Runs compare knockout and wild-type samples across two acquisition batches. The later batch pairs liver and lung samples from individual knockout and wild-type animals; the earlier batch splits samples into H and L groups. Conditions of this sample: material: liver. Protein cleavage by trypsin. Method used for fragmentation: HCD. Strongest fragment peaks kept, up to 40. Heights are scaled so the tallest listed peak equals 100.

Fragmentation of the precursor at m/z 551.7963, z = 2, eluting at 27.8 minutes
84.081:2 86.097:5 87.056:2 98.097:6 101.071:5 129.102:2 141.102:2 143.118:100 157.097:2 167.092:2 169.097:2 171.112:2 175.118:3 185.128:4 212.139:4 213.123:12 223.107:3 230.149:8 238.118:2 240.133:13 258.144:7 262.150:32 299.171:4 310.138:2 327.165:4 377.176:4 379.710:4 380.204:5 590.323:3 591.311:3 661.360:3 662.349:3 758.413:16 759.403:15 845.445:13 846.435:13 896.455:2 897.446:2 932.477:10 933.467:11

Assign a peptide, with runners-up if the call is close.
(cam)-LSSPATLNSR
Probability: 90%

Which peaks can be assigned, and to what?
175.12 -> y1, 262.15 -> y2, 590.32 -> y5, 661.36 -> y6, 758.41 -> y7, 379.71 -> y7²⁺, 845.45 -> y8, 932.48 -> y9, 171.11 -> b1, 258.14 -> b2, 240.13 -> b2-H2O, 327.17 -> b3-H2O, 143.12 -> a1, 230.15 -> a2, 141.10 -> int(PA-CO), 169.10 -> int(PA), 86.10 -> immonium L/I, 87.06 -> immonium N

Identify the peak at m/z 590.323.
Identity of m/z 590.323: y5 - the last 5 residues (TLNSR), charge 1+.

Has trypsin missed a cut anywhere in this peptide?
No missed cleavages.

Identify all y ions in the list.
y1, y2, y5, y6, y7, y8 and y9.